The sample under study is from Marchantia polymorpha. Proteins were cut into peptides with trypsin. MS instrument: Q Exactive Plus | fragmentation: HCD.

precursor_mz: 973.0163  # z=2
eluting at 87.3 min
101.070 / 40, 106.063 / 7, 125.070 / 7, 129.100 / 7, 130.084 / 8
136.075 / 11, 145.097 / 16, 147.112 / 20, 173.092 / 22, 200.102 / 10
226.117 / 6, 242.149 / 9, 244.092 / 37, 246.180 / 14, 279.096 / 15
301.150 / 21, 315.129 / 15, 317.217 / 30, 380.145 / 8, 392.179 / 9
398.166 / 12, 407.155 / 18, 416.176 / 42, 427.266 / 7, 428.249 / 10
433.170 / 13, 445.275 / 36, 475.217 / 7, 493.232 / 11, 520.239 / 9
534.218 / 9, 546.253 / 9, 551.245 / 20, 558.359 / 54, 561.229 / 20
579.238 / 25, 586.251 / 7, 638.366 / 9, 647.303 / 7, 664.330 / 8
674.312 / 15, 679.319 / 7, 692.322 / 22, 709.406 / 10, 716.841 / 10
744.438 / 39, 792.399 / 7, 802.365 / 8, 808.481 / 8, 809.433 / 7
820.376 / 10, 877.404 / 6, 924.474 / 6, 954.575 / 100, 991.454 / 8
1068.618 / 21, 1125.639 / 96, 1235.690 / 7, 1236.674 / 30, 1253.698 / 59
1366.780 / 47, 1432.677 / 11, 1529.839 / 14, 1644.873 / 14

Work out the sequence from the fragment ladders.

Precursor record: m/z 973.0163 | charge 2+ | neutral mass 1944.018 Da.

The y ladder begins at 19.018 (water plus a proton) and is read from the C-terminus:
y1 147.112: +128.094 = K
y2 246.180: +99.068 = V
y3 317.217: +71.037 = A
y4 445.275: +128.058 = Q
y5 558.359: +113.084 = L/I
y6 744.438: +186.079 = W
y8 954.575: +210.137 = possibly L/I + P
y9 1068.618: +114.043 = N
y10 1125.639: +57.021 = G
y11 1253.698: +128.059 = Q
y12 1366.780: +113.082 = L/I
y13 1529.839: +163.059 = Y
y14 1644.873: +115.034 = D
Whole peptide (MH+) minus the last y ion: 300.15 = a gap that this step does not resolve

b series, N-terminal residue first, counted from a proton (1.007):
b2 173.092: +172.085 = possibly A + T
b3 301.150: +128.058 = Q
b4 416.176: +115.026 = D
b5 579.238: +163.062 = Y
b6 692.322: +113.084 = L/I
b7 820.376: +128.054 = Q
b8 877.404: +57.028 = G
b9 991.454: +114.050 = N

The steps fix <172.085>QDYLQGN<210.137>WLQAVK, where a mass stands for residues that they leave open. L is written for L/I.

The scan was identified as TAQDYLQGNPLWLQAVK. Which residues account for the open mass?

- TA: calculated 172.085, observed 172.085
- PL: calculated 210.137, observed 210.137
Its calculated mass is 1944.011 Da, and the precursor gives 1944.018.

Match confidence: very strong, 99%
Marked peaks:
147.112,y1+
246.180,y2+
317.217,y3+
445.275,y4+
558.359,y5+
744.438,y6+
954.575,y8+
1068.618,y9+
1125.639,y10+
1253.698,y11+
1366.780,y12+
1529.839,y13+
1644.873,y14+
173.092,b2+
301.150,b3+
416.176,b4+
579.238,b5+
692.322,b6+
820.376,b7+
877.404,b8+
991.454,b9+
129.100,y1-H2O+
130.084,y1-NH3+
427.266,y4-H2O+
428.249,y4-NH3+
1236.674,y11-NH3+
398.166,b4-H2O+
561.229,b5-H2O+
674.312,b6-H2O+
802.365,b7-H2O+
145.097,a2+
551.245,a5+
664.330,a6+
200.102,AQ internal
242.149,LQ internal
244.092,QD internal
279.096,DY internal
315.129,AQD internal
392.179,DYL internal
407.155,QDY internal
520.239,QDYL internal
638.366,PLWLQ internal
709.406,PLWLQA internal
101.070,imm Q
136.075,imm Y